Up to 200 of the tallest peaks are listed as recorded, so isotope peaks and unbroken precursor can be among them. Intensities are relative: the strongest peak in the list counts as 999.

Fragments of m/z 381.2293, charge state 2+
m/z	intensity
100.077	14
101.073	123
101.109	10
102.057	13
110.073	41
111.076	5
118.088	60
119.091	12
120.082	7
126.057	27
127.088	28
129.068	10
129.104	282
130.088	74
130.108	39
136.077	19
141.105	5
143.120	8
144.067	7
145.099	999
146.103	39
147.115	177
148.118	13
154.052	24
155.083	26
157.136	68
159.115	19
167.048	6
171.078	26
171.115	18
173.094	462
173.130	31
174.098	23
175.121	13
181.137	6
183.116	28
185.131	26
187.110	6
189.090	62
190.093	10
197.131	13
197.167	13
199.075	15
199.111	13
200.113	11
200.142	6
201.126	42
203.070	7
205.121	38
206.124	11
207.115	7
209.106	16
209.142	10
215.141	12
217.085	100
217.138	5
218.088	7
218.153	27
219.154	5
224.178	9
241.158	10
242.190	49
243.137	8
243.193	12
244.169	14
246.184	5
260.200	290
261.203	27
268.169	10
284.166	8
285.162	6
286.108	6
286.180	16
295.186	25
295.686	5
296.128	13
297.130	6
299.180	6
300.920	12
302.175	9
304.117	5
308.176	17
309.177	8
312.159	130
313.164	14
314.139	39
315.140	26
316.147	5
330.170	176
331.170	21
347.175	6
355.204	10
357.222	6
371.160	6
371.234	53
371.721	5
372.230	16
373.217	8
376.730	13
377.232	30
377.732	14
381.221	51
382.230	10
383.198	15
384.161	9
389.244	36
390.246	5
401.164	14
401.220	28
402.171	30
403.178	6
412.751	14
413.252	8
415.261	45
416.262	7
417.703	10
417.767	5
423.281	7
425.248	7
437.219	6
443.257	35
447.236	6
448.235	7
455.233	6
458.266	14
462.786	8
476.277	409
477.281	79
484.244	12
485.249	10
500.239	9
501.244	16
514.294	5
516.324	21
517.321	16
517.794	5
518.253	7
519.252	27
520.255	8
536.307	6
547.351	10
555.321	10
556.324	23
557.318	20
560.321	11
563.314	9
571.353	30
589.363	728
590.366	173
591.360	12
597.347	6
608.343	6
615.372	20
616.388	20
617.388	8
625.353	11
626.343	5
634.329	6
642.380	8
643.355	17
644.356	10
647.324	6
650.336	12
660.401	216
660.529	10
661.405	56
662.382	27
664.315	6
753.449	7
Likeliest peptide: TAISEIK
Probability: 0.99
Close rivals: n/a
Modified residues: none | Theoretical neutral mass: 760.4331 Da | Cleavages seen: 6 of 6 | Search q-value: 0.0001
Annotated peaks: 101.109 -> immonium K | 102.057 -> immonium E | 129.104 -> y1-18 | 130.088 -> y1-17 | 130.108 -> y1-18 iso1 | 145.099 -> a2 | 146.103 -> a2 iso1 | 147.115 -> y1 | 148.118 -> y1 iso1 | 155.083 -> b2-18 | 157.136 -> internal AI-28 | 173.094 -> b2 | 173.130 -> internal IS-28 | 174.098 -> b2 iso1 | 183.116 -> internal IS-18 | 185.131 -> internal AI | 189.090 -> internal SE-28 | 190.093 -> internal SE-28 iso1 | 199.075 -> internal SE-18 | 201.126 -> internal IS | 215.141 -> internal EI-28 | 217.085 -> internal SE | 218.088 -> internal SE iso1 | 242.190 -> y2-18 | 243.137 -> internal EI | 243.193 -> y2-18 iso1 | 260.200 -> y2 | 261.203 -> y2 iso1 | 268.169 -> b3-18 | 286.180 -> b3 | 295.186 -> y5^2 | 295.686 -> y5^2 iso1 | 312.159 -> internal ISE-18 | 313.164 -> internal ISE-18 iso1 | 330.170 -> internal ISE | 331.170 -> internal ISE iso1 | 355.204 -> b4-18 | 371.234 -> y3-18 | 373.217 -> b4 | 389.244 -> y3 | 390.246 -> y3 iso1 | 443.257 -> internal ISEI | 458.266 -> y4-18 | 476.277 -> y4 | 477.281 -> y4 iso1 | 484.244 -> b5-18 | 571.353 -> y5-18 | 589.363 -> y5 | 590.366 -> y5 iso1 | 660.401 -> y6 | 661.405 -> y6 iso1

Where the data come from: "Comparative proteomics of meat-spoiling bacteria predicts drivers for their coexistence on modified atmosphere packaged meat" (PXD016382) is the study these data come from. Digestion enzyme: trypsin. The measurements used Q Exactive HF-X as the mass spectrometer and HCD for fragmentation.